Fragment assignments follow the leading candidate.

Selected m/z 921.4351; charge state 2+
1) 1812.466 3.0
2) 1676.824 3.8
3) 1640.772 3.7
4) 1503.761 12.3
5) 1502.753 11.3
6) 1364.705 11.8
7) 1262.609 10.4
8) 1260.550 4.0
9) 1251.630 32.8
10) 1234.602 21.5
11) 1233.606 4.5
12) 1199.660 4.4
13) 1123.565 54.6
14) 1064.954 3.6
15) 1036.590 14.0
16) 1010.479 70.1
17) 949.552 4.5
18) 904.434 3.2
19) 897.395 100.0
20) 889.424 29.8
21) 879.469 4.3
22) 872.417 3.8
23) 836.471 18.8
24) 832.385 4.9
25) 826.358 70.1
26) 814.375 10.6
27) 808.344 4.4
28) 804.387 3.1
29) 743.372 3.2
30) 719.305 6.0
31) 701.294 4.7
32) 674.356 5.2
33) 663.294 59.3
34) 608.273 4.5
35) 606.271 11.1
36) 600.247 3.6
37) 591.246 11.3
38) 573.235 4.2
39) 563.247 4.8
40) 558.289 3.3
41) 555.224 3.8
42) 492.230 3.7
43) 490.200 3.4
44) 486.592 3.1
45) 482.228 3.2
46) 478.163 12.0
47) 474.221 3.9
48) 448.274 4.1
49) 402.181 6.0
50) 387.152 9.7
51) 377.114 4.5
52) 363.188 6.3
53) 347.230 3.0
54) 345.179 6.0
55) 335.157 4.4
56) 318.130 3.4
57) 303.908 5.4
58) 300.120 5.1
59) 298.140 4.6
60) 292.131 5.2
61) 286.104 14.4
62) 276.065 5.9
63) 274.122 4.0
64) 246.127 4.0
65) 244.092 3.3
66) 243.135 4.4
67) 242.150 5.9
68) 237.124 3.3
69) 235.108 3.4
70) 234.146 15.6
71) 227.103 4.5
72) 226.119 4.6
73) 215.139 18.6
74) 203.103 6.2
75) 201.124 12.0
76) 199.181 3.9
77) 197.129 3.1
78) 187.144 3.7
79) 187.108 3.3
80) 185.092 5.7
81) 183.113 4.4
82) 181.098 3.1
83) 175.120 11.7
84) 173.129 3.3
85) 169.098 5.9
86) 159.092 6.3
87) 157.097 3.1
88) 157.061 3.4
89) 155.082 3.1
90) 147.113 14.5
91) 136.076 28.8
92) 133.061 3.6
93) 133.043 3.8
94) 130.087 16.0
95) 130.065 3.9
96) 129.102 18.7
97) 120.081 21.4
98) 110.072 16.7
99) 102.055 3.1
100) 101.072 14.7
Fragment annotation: 101.072 = Imm-Q, 102.055 = Imm-E, 129.102 = y1-H2O, 130.087 = y1-NH3, 133.043 = Imm-C(cam), 136.076 = Imm-Y, 147.113 = y1, 185.092 = b2-H2O, 203.103 = b2, 234.146 = y2, 235.108 = internal-AY, 242.150 = internal-LQ, 244.092 = internal-NQ(+0.98), 246.127 = internal-C(+57.02)L-CO, 274.122 = internal-C(+57.02)L, 276.065 = internal-DC(+57.02), 292.131 = internal-AYG, 300.120 = b3-H2O, 318.130 = b3, 345.179 = y3-H2O, 363.188 = y3, 377.114 = internal-TDC(+57.02), 402.181 = internal-C(+57.02)LQ, 474.221 = y4-H2O, 478.163 = b4, 490.200 = internal-TDC(+57.02)L, 492.230 = y4, 563.247 = a5, 573.235 = b5-H2O, 591.246 = b5, 606.271 = y5, 663.294 = y6, 701.294 = b6-H2O, 719.305 = b6, 808.344 = y7-H2O, 814.375 = b7-H2O, 826.358 = y7, 832.385 = b7, 897.395 = y8, 1010.479 = y9, 1123.565 = y10, 1233.606 = y11-H2O, 1234.602 = y11-NH3, 1251.630 = y11, 1364.705 = y12
First choice: TTDC(+57.02)LQLLAYGNQ(+0.98)ESK [85%] or TTDC(+57.02)LQLLAYGN(+0.98)QESK [5%] or TTDC(+57.02)LQILAYGN(+0.98)QESK [5%]
Chemical formula: C77H124N20O30S
Error: +2.4 ppm
Matched intensity: 66%
Bond coverage: 14 of 15
Order not fixed by the main ion series: none

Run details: Sample: Homo sapiens. The sample: material: stimulated saliva; extract: LysC and trypsin digest; method: nano-LC C18 reversed phase, Q Exactive HF, top12 DDA HCD. The fragmentation method was HCD.